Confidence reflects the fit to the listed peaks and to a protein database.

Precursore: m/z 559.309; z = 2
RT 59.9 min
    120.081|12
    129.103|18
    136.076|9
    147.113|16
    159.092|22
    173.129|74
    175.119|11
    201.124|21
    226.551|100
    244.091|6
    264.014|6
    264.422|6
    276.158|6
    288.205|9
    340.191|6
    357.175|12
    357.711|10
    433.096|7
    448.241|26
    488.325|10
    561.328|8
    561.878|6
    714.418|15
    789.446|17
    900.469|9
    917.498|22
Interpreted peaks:
y1-H2O	129.103
y1	147.113
a2	173.129
b2	201.124
y2	276.158
y4	448.241
y5	561.328
y7	789.446
y8-NH3	900.469
y8	917.498
Match: SLQDLITAEK
Reliability: 0.99
Other candidates: none found
Calculated monoisotopic mass: 1116.6027 Da; Share of listed intensity explained: 47%; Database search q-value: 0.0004; Neutral mass: 1116.603 Da; Stretches of unproven order: S1-L2, D4-L5, T7-A8

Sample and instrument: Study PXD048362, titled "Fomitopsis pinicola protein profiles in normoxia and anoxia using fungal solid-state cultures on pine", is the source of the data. Sample source (organism): Fomitopsis pinicola. Digestion of the proteins employed trypsin. Spectrometer: Orbitrap Exploris 480.